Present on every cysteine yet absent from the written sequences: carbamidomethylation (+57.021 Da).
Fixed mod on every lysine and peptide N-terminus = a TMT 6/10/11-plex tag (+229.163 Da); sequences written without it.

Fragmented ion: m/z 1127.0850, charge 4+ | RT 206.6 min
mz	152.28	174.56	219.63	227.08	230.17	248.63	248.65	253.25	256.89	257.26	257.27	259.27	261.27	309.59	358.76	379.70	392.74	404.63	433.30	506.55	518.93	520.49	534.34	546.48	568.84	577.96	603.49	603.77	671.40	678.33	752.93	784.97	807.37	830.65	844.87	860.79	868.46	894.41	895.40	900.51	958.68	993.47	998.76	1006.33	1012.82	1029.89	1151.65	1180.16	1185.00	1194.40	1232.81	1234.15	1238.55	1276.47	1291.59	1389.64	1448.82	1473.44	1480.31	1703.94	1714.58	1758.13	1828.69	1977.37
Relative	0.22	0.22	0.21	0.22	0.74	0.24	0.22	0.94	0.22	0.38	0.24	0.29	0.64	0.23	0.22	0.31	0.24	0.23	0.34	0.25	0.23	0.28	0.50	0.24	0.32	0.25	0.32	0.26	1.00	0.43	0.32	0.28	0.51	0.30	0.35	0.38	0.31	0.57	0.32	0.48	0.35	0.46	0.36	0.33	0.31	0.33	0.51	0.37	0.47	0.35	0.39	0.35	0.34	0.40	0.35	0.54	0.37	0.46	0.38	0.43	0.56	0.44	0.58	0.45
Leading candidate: FDDAESVLQEAMDKDSNNPETLINMIILTQHTGK
Estimated confidence: tentative, 60%
Also possible: none in contention
Neutral mass: 4504.311 Da
Annotation: cleaved tag at 230.17, y2 at 433.30, y3 at 534.34, y4 at 671.40, b4 at 678.33, b5 at 807.37, b6 at 894.41, y6 at 900.51, b7 at 993.47, b21-NH3^2 at 1389.64

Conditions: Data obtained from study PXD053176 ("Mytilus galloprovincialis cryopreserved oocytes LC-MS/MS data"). Biological source: Mytilus galloprovincialis. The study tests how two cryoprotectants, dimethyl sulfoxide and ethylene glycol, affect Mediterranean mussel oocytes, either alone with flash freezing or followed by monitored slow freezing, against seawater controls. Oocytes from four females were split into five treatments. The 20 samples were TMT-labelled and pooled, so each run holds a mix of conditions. The sample: material: oocytes; multiplexed conditions: seawater control, DMSO 1.5 M, ethylene glycol 1.5 M, each cryoprotectant with flash freezing or monitored slow freezing; fraction: 6. The peptides result from digestion with trypsin. Spectra were acquired on LTQ Orbitrap Elite.